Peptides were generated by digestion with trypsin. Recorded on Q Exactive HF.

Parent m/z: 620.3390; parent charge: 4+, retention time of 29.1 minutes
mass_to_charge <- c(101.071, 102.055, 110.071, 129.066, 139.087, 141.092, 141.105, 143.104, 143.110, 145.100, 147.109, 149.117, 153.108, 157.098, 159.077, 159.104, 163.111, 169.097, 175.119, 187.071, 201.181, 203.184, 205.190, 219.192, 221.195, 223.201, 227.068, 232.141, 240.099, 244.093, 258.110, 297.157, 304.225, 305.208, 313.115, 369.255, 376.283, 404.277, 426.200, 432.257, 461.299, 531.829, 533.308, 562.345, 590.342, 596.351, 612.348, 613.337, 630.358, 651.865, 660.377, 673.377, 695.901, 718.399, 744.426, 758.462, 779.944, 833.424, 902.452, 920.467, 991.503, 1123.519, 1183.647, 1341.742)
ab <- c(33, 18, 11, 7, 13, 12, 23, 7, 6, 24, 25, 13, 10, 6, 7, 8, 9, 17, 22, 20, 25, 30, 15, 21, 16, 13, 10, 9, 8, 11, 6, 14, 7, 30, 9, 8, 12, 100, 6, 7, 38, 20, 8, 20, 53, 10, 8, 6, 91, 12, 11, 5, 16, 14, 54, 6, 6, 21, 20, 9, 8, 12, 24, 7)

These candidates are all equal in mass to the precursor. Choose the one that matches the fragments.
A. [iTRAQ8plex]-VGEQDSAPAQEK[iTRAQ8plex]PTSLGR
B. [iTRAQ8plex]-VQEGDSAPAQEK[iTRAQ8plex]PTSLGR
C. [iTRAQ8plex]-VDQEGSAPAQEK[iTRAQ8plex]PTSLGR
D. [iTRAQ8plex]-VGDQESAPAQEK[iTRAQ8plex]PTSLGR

Answer: A

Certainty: 99%
Fragment matches:
mz,ion
175.12,y1
232.14,y2
432.26,y4
533.31,y5
630.36,y6
531.83,y7++
596.35,y8++
660.38,y9++
695.90,y10++
744.43,y11++
779.94,y12++
404.28,b1
461.30,b2
590.34,b3
718.40,b4
833.42,b5
920.47,b6
991.50,b7
612.35,y6-H2O
613.34,y6-NH3
651.87,y9-NH3++
902.45,b6-H2O
376.28,a1
562.35,a3
159.08,int. SA
169.10,int. AP
187.07,int. GE
240.10,int. EQ-H2O
244.09,int. QD
258.11,int. EQ
297.16,int. PAQ
426.20,int. PAQE
101.07,immonium Q
102.06,immonium E